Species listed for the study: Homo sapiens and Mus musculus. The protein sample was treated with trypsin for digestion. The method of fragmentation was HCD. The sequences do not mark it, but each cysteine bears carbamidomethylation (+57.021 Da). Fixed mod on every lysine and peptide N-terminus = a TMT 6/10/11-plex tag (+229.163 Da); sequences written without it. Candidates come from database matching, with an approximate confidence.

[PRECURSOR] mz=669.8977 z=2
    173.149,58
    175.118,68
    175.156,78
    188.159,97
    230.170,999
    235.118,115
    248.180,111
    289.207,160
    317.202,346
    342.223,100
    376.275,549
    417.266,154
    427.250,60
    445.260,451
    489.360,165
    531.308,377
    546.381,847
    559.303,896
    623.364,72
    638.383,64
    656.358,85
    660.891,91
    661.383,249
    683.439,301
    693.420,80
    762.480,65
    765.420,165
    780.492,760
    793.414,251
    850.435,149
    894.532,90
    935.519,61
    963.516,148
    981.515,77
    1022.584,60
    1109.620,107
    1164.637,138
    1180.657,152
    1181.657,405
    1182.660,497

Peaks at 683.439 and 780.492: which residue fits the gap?
Observed 97.053, residue mass 97.053, matched to proline (P).

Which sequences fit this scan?
SQNPHGLK (99%)

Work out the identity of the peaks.
mz,ion
230.17,cleaved tag
559.30,b3
546.38,y3
780.49,y5
376.28,y1
445.26,b2
531.31,a3
317.20,b1
683.44,y4
793.41,b5
661.38,p-NH3++
765.42,a5
489.36,y2
289.21,a1
417.27,a2
850.44,b6
963.52,b7
235.12,internal-PH
342.22,y4++
660.89,p-H2O++
894.53,y6
656.36,b4
935.52,a7
1022.58,y7
427.25,b2-H2O

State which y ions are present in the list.
y1, y2, y3, y4, y5, y6 and y7.

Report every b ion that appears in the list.
b1, b2, b3, b4, b5, b6 and b7.